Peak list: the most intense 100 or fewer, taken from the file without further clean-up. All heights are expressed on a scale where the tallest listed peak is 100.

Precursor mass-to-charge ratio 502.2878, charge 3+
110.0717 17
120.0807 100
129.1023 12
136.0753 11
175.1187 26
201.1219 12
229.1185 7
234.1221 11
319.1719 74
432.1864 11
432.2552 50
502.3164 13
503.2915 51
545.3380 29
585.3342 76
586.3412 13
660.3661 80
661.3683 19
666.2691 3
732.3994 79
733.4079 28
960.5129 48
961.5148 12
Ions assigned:
  175.1187 y1+
  319.1719 y3+
  432.2552 y4+
  545.3380 y5+
  660.3661 y6+
  585.3342 b5+
  732.3994 b6+
  960.5129 b8+
  201.1219 internal VT
  229.1185 internal ID
  120.0807 imm F
  586.3412 b5+ isotope
  661.3683 y6+ isotope
  733.4079 b6+ isotope
  961.5148 b8+ isotope
Proposed peptide: RLVTDFIDLLGSR
Confidence in the match: near certain
Mods: none | Chemical formula: C67H113N19O20 | Calculated monoisotopic mass: 1503.8409 Da | Neutral mass: 1503.842 Da | Stretches of unproven order: R1-D5, G11-S12

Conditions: The specimen is from Pseudomonas putida KT2440. The sample: strain: PaW85 (KT2440 isogenic); material: whole cells; genotype: truA deletion; medium: M9 glucose + casamino acids; time: mid-log phase. Protease: trypsin. Source instrument: LTQ Orbitrap XL.